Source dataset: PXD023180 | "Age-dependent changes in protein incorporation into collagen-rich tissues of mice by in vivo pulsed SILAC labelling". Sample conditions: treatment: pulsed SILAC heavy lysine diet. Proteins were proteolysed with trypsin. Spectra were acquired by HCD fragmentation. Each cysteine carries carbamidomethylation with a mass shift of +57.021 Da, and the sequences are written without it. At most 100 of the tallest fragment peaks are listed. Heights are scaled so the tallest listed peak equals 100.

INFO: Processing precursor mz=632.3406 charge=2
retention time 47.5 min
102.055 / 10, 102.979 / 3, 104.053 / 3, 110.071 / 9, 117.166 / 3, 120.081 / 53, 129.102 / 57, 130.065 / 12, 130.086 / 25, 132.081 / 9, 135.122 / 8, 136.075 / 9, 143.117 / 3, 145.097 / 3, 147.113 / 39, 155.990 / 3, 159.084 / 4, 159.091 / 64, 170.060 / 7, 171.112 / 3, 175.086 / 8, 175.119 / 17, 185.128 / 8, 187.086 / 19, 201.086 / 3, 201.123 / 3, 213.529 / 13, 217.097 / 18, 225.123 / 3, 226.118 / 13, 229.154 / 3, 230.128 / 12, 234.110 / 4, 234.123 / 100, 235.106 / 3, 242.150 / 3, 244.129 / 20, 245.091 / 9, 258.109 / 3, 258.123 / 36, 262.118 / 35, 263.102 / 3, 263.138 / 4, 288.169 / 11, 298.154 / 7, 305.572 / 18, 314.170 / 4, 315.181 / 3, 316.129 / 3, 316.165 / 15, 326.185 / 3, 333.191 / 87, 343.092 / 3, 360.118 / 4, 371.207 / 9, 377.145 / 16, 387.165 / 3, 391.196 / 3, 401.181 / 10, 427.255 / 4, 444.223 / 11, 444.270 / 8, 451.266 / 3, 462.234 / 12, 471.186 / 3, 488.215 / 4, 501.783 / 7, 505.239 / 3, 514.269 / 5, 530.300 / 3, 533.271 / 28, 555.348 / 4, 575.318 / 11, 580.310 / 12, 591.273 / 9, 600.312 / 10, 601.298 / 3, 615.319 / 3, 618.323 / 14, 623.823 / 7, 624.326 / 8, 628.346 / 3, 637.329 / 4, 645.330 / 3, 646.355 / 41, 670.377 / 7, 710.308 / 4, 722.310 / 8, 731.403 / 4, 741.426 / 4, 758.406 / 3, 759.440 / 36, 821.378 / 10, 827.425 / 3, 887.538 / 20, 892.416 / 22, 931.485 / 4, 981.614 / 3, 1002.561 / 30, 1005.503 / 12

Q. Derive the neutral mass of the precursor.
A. 1262.667 Da = 2 × (m/z − 1.00728).

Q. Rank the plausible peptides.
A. NFDKILAEWK
Probability: 0.99
Runners-up: n/a

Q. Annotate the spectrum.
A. 102.06 imm(E), 120.08 imm(F), 129.10 y1-H2O, 130.09 y1-NH3, 147.11 y1, 159.09 imm(W), 185.13 int(LA), 201.09 int(AE), 234.12 a2, 235.11 int(FD-CO), 244.13 int(DK), 245.09 b2-NH3, 262.12 b2, 263.10 int(FD), 314.17 int(LAE), 315.18 y2-H2O, 316.13 int(EW), 316.17 y2-NH3, 333.19 y2, 360.12 b3-NH3, 377.15 b3, 387.17 int(AEW), 391.20 int(FDK), 427.26 int(ILAE), 444.22 y3-H2O, 444.27 y7++, 462.23 y3, 488.22 b4-NH3, 501.78 y8++, 505.24 b4, 533.27 y4, 575.32 y9++, 600.31 b5-H2O, 601.30 b5-NH3, 618.32 b5, 623.82 prec-NH3++, 624.33 prec-NH3++ 13C, 628.35 y5-H2O, 646.36 y5, 731.40 b6, 741.43 y6-H2O, 759.44 y6, 887.54 y7, 931.49 b8, 1002.56 y8

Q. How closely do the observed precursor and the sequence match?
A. Calc. m/z 632.3402, error +0.6 ppm.

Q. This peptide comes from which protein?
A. Myosin-2 (Myh2, G3UW82), residues 1455 to 1464; the same sequence is also encoded elsewhere (other genes: 3).